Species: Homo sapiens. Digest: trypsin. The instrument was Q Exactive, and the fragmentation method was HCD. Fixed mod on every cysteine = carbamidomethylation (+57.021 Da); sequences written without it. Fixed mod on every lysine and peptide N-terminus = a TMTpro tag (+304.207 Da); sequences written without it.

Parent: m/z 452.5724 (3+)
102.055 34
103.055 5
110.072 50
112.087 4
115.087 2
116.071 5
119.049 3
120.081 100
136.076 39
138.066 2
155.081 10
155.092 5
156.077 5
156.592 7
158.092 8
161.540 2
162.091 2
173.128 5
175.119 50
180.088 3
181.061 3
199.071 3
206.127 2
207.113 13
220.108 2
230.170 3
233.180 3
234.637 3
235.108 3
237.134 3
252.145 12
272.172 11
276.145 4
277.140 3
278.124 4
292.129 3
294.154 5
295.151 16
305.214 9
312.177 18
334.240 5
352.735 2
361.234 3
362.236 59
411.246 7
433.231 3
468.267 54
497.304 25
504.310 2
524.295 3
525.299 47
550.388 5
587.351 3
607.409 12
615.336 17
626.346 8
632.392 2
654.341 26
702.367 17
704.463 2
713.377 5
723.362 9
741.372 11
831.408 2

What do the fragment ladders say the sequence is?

Since the precursor at m/z 452.5724 has charge 3+, its neutral mass is 1354.695 Da.

The y ladder begins at 19.018 (water plus a proton) and is read from the C-terminus:
y1 175.119: +156.101 = R
y2 312.177: +137.058 = H
y3 411.246: +99.069 = V
y4 468.267: +57.021 = G
y5 615.336: +147.069 = F
y6 702.367: +87.031 = S
y7 831.408: +129.041 = E
Gap between the last y ion and the whole peptide (MH+): 524.29 = tentatively G + Y, after taking off the terminal +304.21, order unknown

b series, read from the N-terminus, beginning at a proton (1.007):
b1 362.236: +361.229 = G with the terminal +304.21
b2 525.299: +163.063 = Y
b3 654.341: +129.042 = E
b4 741.372: +87.031 = S

GYESFGVHR matches; calculated mass 1354.695 Da.

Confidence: near certain, 99%
Ion assignments:
- 102.06: E immonium
- 110.07: H immonium
- 112.09: R-NH3 immonium
- 120.08: F immonium
- 136.08: Y immonium
- 156.59: y2++
- 158.09: y1-NH3
- 175.12: y1
- 206.13: y3++
- 207.11: SF-CO internal
- 234.64: y4++
- 235.11: SF internal
- 237.13: VH internal
- 292.13: SFG internal
- 294.15: GVH internal
- 295.15: y2-NH3
- 305.21: cleaved tag
- 312.18: y2
- 334.24: a1
- 362.24: b1
- 411.25: y3
- 468.27: y4
- 497.30: a2
- 525.30: b2
- 615.34: y5
- 626.35: a3
- 654.34: b3
- 702.37: y6
- 713.38: a4
- 723.36: b4-H2O
- 741.37: b4
- 831.41: y7